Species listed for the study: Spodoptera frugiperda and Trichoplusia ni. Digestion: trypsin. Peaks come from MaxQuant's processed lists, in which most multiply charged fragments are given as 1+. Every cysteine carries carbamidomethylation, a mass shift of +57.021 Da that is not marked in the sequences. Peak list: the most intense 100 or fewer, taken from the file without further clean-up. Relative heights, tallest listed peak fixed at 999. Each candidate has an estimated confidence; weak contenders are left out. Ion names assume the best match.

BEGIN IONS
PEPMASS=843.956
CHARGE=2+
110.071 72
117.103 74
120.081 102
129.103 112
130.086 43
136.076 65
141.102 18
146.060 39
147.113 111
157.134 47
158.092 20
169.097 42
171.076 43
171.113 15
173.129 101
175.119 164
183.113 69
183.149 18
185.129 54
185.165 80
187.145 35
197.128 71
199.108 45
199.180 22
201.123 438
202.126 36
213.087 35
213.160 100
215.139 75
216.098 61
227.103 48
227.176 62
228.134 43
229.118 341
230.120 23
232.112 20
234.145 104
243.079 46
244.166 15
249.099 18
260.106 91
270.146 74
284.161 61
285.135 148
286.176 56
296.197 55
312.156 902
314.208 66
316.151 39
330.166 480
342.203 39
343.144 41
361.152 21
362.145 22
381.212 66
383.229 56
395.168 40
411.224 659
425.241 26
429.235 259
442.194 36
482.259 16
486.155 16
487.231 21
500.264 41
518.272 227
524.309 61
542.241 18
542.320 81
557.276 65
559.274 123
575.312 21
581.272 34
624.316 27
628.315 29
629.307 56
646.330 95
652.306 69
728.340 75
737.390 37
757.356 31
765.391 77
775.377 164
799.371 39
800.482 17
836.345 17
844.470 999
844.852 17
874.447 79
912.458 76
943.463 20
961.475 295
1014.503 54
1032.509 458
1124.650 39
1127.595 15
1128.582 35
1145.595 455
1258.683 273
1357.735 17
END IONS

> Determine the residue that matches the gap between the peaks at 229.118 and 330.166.
The spacing of 101.048 matches threonine (T), whose residue mass is 101.048.

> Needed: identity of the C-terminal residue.
Lysine, i.e. K.

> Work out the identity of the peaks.
312.156  b3-H2O
411.224  b4-H2O
330.166  b3
1032.509  y9
1145.595  y10
201.123  a2
229.118  b2
961.475  y8
1258.683  y11
429.235  b4
518.272  y4
775.377  y6
285.135  internal HF
129.103  y1-H2O
147.113  y1
234.145  y2
120.081  imm F
213.160  internal VI
646.330  y5
542.320  b5
185.165  internal VI-CO
874.447  y7
215.139  internal LT
110.071  imm H
197.128  internal LT-H2O
314.208  internal LTV
381.212  y3
227.176  internal IL
524.309  b5-H2O
629.307  y5-NH3
296.197  internal LTV-H2O
185.129  internal LA
1014.503  y9-H2O
157.134  internal LA-CO
130.086  y1-NH3
500.264  y4-H2O
395.168  internal EQH
316.151  internal SVE
202.126  a2 M+1
1128.582  y10-NH3
187.145  internal LT-CO
757.356  y6-H2O
628.315  y5-H2O
230.120  b2 M+1
199.180  internal IL-CO
943.463  y8-H2O
1357.735  y12
1127.595  y10-H2O

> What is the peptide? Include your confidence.
#1 DLTVILASVEQHFSK (confident)

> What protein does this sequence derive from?
RING finger protein 17 (LOC118269664, A0A9R0D5I7, Spodoptera frugiperda), residues 269 to 283.

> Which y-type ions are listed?
y1, y2, y3, y4, y5, y6, y7, y8, y9, y10, y11 and y12.

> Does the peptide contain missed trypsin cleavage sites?
No, none.